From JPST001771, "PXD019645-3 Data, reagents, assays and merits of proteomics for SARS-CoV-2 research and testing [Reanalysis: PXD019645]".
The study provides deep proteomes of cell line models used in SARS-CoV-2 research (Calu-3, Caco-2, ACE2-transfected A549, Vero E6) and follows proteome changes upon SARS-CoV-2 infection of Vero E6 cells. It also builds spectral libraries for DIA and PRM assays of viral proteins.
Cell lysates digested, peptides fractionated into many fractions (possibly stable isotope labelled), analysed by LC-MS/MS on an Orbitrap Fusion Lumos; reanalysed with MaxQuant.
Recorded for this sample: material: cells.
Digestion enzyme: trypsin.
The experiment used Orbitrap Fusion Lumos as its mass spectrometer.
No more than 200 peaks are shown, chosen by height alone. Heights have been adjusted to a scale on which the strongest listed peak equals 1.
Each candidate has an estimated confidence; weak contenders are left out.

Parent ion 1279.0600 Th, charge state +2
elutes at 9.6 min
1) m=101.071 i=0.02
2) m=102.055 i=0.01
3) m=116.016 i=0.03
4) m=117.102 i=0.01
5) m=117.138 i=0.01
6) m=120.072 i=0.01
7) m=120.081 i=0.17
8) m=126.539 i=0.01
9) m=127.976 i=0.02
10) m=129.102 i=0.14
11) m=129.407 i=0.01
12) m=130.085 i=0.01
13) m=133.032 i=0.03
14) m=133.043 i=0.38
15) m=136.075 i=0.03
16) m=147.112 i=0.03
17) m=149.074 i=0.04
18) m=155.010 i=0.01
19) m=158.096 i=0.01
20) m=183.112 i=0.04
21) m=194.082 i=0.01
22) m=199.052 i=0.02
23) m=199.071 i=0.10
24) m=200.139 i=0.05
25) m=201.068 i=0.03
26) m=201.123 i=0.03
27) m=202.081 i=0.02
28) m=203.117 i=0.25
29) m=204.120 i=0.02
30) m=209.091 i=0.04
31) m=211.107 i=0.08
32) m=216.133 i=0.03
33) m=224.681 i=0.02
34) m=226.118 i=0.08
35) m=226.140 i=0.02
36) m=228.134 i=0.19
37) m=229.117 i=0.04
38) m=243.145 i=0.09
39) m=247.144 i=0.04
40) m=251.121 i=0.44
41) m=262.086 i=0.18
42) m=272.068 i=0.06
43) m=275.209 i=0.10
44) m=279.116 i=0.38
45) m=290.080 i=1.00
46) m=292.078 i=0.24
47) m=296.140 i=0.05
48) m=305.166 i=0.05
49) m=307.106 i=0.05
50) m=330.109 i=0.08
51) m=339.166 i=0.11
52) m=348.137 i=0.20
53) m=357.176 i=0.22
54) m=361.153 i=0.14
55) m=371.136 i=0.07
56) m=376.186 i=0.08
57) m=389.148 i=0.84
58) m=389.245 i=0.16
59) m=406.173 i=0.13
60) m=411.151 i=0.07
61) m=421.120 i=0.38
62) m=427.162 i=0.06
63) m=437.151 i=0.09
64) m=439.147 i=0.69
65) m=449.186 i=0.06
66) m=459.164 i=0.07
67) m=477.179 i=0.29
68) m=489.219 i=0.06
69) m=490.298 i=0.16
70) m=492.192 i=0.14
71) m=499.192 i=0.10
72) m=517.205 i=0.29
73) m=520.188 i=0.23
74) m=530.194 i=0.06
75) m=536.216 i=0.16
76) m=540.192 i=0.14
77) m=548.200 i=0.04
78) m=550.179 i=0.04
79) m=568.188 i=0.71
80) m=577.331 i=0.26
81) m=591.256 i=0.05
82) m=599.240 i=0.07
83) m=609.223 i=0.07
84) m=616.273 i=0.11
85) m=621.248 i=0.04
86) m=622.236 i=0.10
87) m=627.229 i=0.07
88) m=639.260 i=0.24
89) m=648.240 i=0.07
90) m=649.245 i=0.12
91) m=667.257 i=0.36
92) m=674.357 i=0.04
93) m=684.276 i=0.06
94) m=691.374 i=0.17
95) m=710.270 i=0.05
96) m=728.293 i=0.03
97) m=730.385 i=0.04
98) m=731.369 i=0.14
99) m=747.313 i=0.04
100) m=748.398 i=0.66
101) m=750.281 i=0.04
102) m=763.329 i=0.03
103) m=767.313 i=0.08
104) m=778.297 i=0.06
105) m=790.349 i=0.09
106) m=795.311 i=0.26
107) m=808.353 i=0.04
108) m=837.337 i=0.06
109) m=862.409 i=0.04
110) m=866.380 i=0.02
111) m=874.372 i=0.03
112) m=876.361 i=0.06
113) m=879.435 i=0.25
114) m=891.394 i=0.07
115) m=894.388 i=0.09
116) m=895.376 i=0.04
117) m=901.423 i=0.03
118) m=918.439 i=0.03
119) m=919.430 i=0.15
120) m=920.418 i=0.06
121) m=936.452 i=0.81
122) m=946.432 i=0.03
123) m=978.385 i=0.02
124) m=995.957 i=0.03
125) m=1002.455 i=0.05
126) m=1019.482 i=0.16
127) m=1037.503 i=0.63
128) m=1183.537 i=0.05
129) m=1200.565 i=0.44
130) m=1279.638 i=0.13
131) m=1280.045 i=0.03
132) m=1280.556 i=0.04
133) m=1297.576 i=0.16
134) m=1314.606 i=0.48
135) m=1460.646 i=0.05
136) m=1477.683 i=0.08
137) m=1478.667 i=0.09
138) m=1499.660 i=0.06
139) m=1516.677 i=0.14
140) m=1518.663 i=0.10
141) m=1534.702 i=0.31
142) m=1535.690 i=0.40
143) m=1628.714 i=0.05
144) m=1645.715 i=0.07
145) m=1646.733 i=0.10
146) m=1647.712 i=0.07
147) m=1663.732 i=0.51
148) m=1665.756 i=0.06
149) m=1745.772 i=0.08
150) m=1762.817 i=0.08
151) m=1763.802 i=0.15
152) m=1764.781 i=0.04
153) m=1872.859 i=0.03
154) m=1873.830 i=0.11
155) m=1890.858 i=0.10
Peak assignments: 101.071 -> imm Q | 102.055 -> imm E | 120.081 -> imm F | 129.102 -> y1-H2O | 130.085 -> y1-NH3 | 133.043 -> imm C(cam) | 136.075 -> imm Y | 147.112 -> y1 | 200.139 -> internal-VQ-CO | 201.123 -> internal-EV-CO | 202.081 -> internal-NS | 211.107 -> internal-EV-H2O | 228.134 -> internal-VQ | 229.117 -> internal-EV | 243.145 -> internal-NK | 251.121 -> a2 | 262.086 -> internal-C[+57.0215]E-CO | 272.068 -> internal-C[+57.0215]E-H2O | 275.209 -> y2 | 279.116 -> b2 | 290.080 -> internal-C[+57.0215]E | 292.078 -> internal-MC[+57.0215] | 339.166 -> internal-EVQ-H2O | 357.176 -> internal-EVQ | 371.136 -> internal-C[+57.0215]EV-H2O | 389.148 -> internal-C[+57.0215]EV | 389.245 -> y3 | 411.151 -> a3 | 421.120 -> internal-MC[+57.0215]E | 439.147 -> b3 | 490.298 -> y4 | 517.205 -> internal-C[+57.0215]EVQ | 520.188 -> internal-MC[+57.0215]EV | 540.192 -> a4 | 550.179 -> b4-H2O | 568.188 -> b4 | 577.331 -> y5 | 639.260 -> a5 | 649.245 -> b5-H2O | 667.257 -> b5 | 674.357 -> y6-NH3 | 691.374 -> y6 | 730.385 -> y7-H2O | 731.369 -> y7-NH3 | 748.398 -> y7 | 778.297 -> b6-NH3 | 795.311 -> b6 | 862.409 -> y8-NH3 | 876.361 -> b7-H2O | 879.435 -> y8 | 894.388 -> b7 | 918.439 -> y9-H2O | 919.430 -> y9-NH3 | 936.452 -> y9 | 1019.482 -> y10-H2O | 1037.503 -> y10 | 1183.537 -> y11-NH3 | 1200.565 -> y11 | 1297.576 -> y12-NH3 | 1314.606 -> y12 | 1460.646 -> y13-NH3 | 1477.683 -> y13 | 1516.677 -> y14-H2O | 1534.702 -> y14 | 1645.715 -> y15-H2O | 1646.733 -> y15-NH3 | 1663.732 -> y15 | 1745.772 -> y16-NH3 | 1762.817 -> y16 | 1872.859 -> y17-H2O | 1873.830 -> y17-NH3 | 1890.858 -> y17
Plausible peptides:
1) FMC[+57.0215]EVQVEGYNYTGMGNSTNKK [99%]
PTMs: carbamidomethylation on C3
Formula: C108H165N29O37S3
Bond coverage: 20 of 21
Measured neutral mass: 2556.105 Da
Order not shown by the fragments: F1-M2